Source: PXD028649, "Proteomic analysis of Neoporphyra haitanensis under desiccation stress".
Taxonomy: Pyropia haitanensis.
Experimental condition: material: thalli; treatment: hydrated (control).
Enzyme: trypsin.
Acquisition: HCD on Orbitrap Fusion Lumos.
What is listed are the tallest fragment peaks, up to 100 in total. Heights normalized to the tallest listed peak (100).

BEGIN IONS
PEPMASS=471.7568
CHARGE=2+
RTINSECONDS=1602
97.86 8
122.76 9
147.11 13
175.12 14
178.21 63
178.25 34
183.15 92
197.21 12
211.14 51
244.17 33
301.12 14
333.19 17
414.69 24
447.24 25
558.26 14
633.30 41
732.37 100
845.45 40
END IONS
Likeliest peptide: PLVADNWK (99%)
Monoisotopic mass: 941.4971 Da | Precursor error: +2.1 ppm | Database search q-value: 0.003 | Order not shown by the fragments: A4-D5
Annotated peaks: 147.11 (y1), 183.15 (a2), 211.14 (b2), 333.19 (y2), 447.24 (y3), 633.30 (y5), 732.37 (y6), 845.45 (y7)